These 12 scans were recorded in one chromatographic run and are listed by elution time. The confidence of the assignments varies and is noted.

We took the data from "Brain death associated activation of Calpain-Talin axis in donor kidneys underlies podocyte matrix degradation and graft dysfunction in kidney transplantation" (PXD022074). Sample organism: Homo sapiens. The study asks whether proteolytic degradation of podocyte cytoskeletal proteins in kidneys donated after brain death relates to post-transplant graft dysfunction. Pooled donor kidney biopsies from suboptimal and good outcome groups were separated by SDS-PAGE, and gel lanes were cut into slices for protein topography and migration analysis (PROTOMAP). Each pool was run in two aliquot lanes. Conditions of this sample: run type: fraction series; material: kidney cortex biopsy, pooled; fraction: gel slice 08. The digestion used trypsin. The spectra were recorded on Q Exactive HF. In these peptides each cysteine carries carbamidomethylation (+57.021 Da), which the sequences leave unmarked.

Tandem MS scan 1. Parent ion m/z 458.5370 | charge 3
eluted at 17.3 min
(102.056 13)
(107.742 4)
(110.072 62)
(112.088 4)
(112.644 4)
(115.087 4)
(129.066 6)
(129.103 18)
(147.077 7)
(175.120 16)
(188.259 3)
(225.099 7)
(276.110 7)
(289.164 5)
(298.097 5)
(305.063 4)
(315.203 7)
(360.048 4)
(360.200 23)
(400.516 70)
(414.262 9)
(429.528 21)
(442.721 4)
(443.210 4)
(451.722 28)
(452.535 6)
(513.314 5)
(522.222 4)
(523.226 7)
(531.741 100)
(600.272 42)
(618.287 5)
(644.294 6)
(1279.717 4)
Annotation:
- y(1) +R, 175.120
- y(3) +GG, 289.164
- y(4) +A, 360.200
- y(6) +EE, 618.287
- y(8)++ +QR, 451.722
- y(9)++ +C, 531.741
- y(10)++ +H, 600.272
- y(10)+++, 400.516
- y(11)+++ +S, 429.528
- y(8)-H2O++, 442.721
- y(8)-NH3++, 443.210
- y(9)-NH3++, 523.226
- a(2), 147.077
- parent-H2O+++, 452.535
- int. AG, 129.066
- int. SH, 225.099
- int. HC, 298.097
- imm E, 102.056
- imm H, 110.072
- imm R-NH3, 112.088
Proposed sequence: SSHCQREEAGGR
Posterior probability: 99%
Formula: C51H84N22O21S
Theoretical neutral mass: 1372.5902 Da
Bonds covered: 8 of 11
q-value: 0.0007
Species: Homo sapiens

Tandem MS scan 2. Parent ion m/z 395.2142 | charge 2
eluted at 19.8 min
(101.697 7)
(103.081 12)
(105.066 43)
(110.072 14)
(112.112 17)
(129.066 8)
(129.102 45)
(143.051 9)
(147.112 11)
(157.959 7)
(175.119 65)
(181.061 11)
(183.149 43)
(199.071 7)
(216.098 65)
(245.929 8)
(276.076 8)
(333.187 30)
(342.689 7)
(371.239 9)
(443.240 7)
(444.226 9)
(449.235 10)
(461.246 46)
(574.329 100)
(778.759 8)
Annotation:
- y(1) +R, 175.119
- y(3) +AS, 333.187
- y(4) +Q, 461.246
- y(5) +L, 574.329
- b(2) +SQ, 216.098
- y(4)-H2O, 443.240
- y(6)-H2O++, 342.689
- b(2)-NH3, 199.071
Proposed sequence: SQLQASR
Posterior probability: 80%
Other possibilities: other (20%)

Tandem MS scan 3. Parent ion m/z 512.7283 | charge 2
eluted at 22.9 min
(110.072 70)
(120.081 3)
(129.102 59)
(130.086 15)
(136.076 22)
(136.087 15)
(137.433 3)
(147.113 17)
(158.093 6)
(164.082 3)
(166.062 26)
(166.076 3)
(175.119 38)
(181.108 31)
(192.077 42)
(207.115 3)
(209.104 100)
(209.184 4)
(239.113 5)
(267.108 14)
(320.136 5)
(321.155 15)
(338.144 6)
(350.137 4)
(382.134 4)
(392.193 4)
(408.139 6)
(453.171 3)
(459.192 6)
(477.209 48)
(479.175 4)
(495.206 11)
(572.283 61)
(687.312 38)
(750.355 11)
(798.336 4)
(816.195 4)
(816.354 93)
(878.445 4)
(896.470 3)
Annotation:
- y(1) +R, 175.119
- y(4) +YAY, 572.283
- y(5) +D, 687.312
- y(6) +E, 816.354
- y(7)++ +H, 477.209
- b(2) +AH, 209.104
- b(3) +E, 338.144
- b(4) +D, 453.171
- y(1)-NH3, 158.093
- y(2)-NH3, 321.155
- y(3)-NH3, 392.193
- y(6)-H2O, 798.336
- b(3)-H2O, 320.136
- a(2), 181.108
- int. HE-CO, 239.113
- int. HE, 267.108
- int. DYA, 350.137
- int. HED, 382.134
- int. EDY, 408.139
- int. EDYA, 479.175
- imm H, 110.072
- imm Y, 136.076
Proposed sequence: AHEDYAYR
Posterior probability: 99%
Formula: C45H61N13O15
Theoretical neutral mass: 1023.4410 Da
Bonds covered: 5 of 7
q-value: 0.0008
Species: Homo sapiens

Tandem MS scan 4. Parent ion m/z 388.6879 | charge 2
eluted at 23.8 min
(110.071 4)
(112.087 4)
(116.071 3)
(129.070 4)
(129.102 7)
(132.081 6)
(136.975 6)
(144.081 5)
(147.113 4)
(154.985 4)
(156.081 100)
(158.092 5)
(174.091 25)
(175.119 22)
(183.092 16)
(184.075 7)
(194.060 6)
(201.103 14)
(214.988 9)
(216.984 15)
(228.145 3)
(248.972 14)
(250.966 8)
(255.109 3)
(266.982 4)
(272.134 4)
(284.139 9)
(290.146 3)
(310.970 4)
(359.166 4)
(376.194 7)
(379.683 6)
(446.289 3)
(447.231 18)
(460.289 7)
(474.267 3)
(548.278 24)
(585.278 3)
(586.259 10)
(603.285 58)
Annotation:
- y(1) +R, 175.119
- y(2) +D, 290.146
- b(2) +RD, 272.134
- b(3) +S, 359.166
- y(1)-NH3, 158.092
- b(2)-NH3, 255.109
- parent-H2O++, 379.683
- imm R-NH3, 112.087
Proposed sequence: RDSAGDR
Posterior probability: 75%
Other possibilities: NNATSNR (5%); other (20%)
The fragments do not clearly separate these candidates.

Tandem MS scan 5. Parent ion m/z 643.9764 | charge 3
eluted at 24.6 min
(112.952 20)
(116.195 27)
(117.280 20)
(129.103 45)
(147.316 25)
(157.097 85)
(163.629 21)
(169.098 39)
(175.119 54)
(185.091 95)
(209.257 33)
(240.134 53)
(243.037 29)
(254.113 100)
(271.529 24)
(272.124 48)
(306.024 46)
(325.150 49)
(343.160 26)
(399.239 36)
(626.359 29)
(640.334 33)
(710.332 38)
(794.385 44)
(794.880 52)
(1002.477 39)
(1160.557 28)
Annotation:
- y(1) +R, 175.119
- y(5), 640.334
- y(9), 1002.477
- y(11) +SA, 1160.557
- y(14)++ +ATS, 710.332
- y(16)++ +PA, 794.385
- b(2) +SP, 185.091
- b(3) +S, 272.124
- b(4) +A, 343.160
- b(3)-H2O, 254.113
- b(4)-H2O, 325.150
- a(2), 157.097
- int. AP, 169.098
- int. APA, 240.134
- y(16)++ M+1, 794.880
Proposed sequence: SPSAPAATSSASSSTSSYKR
Posterior probability: 90%
Formula: C78H128N24O33
Theoretical neutral mass: 1928.9076 Da
Bonds covered: 8 of 19
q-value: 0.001
Species: Homo sapiens

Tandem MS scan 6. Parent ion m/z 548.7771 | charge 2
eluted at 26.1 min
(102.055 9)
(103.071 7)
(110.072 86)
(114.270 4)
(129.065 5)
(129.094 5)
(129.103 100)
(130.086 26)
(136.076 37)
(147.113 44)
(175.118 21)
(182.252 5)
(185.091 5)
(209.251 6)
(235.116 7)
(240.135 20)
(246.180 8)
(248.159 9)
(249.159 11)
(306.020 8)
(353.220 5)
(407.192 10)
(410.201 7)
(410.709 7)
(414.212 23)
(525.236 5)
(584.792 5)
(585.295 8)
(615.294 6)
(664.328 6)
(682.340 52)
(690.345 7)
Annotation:
- y(1) +K, 147.113
- y(5), 615.294
- b(2) +(-17.03)-QK, 240.135
- b(3) +L, 353.220
- y(1)-H2O, 129.103
- y(1)-NH3, 130.086
- imm E, 102.055
- imm H, 110.072
Proposed sequence: (-17.03)-QKLEAHMEK
Posterior probability: 90%
Other possibilities: YLHPSSYTK picked at isotope +1 (5%)
The fragments do not clearly separate these candidates.
Formula: C47H77N13O15S
Theoretical neutral mass: 1095.5383 Da
Bonds covered: 4 of 8
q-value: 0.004
Species: Homo sapiens

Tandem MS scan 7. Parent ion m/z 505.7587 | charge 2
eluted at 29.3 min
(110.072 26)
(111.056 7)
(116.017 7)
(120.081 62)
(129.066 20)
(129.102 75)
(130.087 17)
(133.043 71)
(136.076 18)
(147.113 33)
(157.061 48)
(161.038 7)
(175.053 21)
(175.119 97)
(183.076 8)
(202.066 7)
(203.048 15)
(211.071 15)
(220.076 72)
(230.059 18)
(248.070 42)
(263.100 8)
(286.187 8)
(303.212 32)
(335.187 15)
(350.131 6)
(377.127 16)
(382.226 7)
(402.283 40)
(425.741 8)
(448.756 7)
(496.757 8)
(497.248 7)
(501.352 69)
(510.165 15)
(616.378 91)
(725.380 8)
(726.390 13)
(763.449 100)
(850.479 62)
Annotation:
- y(1) +R, 175.119
- y(2) +K, 303.212
- y(3) +V, 402.283
- y(4) +V, 501.352
- y(5) +D, 616.378
- y(6) +F, 763.449
- y(6)++, 382.226
- y(7) +S, 850.479
- y(7)++, 425.741
- b(2) +CS, 248.070
- b(4) +FD, 510.165
- y(2)-NH3, 286.187
- b(2)-H2O, 230.059
- b(3)-H2O, 377.127
- a(1), 133.043
- a(2), 220.076
- parent-H2O++, 496.757
- parent-NH3++, 497.248
- int. FD, 263.100
- imm F, 120.081
Proposed sequence: CSFDVVKR
Posterior probability: 99%
Formula: C43H71N13O13S
Theoretical neutral mass: 1009.5015 Da
Bonds covered: 7 of 7
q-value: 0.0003
Species: Homo sapiens

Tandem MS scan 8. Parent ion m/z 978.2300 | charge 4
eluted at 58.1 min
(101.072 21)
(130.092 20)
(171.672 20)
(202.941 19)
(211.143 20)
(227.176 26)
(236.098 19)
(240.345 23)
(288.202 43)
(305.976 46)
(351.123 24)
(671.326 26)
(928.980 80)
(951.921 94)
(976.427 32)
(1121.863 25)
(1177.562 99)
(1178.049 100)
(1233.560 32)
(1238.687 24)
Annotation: no ion series assigned
Proposed sequence: unassigned

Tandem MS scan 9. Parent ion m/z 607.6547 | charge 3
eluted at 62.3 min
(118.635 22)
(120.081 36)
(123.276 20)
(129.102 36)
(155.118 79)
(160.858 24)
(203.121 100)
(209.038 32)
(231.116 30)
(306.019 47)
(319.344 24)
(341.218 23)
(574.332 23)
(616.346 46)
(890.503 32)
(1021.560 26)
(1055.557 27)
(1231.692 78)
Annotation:
- y(7), 890.503
- y(8) +M, 1021.560
- y(10) +PL, 1231.692
- y(10)++, 616.346
- b(2) +VM, 231.116
- a(2), 203.121
Proposed sequence: VMEVMPLMYDLKVPR
Posterior probability: 90%
Formula: C82H137N19O21S3
Theoretical neutral mass: 1819.9399 Da
Bonds covered: 4 of 14
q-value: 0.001
Species: Homo sapiens

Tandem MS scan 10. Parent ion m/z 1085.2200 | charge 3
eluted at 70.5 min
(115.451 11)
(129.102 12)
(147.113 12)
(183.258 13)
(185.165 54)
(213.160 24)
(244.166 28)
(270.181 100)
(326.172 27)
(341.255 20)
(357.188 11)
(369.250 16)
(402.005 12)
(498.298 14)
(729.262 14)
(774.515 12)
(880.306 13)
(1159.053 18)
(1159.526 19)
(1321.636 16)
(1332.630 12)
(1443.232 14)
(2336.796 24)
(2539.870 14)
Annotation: no ion series assigned
Proposed sequence: no peptide assigned

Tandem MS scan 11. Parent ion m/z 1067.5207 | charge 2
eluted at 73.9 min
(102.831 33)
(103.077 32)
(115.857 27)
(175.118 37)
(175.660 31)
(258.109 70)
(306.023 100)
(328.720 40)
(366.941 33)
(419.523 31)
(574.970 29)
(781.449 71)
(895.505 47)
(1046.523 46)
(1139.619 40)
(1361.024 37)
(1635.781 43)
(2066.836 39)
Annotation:
- y(1) +R, 175.118
- y(7), 781.449
- y(8) +N, 895.505
- y(10) +ML, 1139.619
- y(14), 1635.781
- b(3) +AAD, 258.109
Proposed sequence: AADIQSYMDMLNPELGLPR
Posterior probability: 90%
Formula: C92H148N24O30S2
Theoretical neutral mass: 2133.0235 Da
Bonds covered: 6 of 18
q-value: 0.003
Species: Homo sapiens

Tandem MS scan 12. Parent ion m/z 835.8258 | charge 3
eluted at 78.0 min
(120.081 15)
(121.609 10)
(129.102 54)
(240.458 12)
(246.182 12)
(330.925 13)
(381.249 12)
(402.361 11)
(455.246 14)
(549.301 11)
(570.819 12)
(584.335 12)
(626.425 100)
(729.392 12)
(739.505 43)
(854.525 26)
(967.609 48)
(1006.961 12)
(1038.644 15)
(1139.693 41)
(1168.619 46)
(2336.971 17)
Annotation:
- y(2) +VK, 246.182
- y(6), 626.425
- y(7) +I, 739.505
- y(8) +D, 854.525
- y(9) +I, 967.609
- y(10) +A, 1038.644
- y(11) +T, 1139.693
- b(6), 584.335
- b(11)++, 549.301
- b(12) +A, 1168.619
- y(1)-H2O, 129.102
- b(9)-H2O++, 455.246
- int. IPLG, 381.249
Proposed sequence: KVGEAVQNTLGAVVTAIDIPLGLVK
Posterior probability: 90%
Formula: C113H197N29O34
Theoretical neutral mass: 2504.4578 Da
Bonds covered: 10 of 24
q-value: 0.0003
Species: Homo sapiens